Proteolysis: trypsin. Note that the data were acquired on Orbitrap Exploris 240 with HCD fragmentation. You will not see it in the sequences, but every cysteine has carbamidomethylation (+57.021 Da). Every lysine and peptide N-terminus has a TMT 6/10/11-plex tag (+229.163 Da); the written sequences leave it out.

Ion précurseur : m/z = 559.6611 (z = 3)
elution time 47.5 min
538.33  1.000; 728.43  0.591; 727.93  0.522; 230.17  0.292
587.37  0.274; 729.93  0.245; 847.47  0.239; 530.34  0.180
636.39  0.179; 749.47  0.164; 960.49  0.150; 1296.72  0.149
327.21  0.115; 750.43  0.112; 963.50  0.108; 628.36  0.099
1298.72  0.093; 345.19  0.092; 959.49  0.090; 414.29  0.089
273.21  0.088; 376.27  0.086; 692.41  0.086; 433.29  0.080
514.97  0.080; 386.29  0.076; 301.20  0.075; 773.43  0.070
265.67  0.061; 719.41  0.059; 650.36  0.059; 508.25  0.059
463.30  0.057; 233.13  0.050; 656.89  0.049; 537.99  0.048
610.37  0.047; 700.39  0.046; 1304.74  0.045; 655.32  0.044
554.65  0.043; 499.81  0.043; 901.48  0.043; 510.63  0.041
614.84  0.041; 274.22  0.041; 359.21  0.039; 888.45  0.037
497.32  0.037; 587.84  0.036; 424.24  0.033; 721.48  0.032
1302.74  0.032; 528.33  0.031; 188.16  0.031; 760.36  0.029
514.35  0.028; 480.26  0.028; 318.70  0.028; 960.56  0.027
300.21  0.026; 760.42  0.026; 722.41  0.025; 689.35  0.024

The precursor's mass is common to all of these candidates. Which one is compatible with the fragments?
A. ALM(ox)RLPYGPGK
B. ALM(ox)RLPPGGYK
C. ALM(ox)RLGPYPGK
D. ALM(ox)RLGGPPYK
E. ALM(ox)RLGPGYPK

Candidate A. Per candidate, the matched b and y ions number 12 for A, 8 for B, 10 for C, 9 for D and 9 for E.

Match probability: 0.99
Assignments: 376.27 is y1 | 433.29 is y2 | 530.34 is y3 | 265.67 is y3^2 | 587.37 is y4 | 750.43 is y5 | 847.47 is y6 | 424.24 is y6^2 | 960.56 is y7 | 301.20 is b1 | 414.29 is b2 | 359.21 is b4^2 | 497.32 is b3-CH4SO | 700.39 is b4-NH3 | 273.21 is a1 | 386.29 is a2 | 538.33 is p-CH4SO^3 | 230.17 is tag ion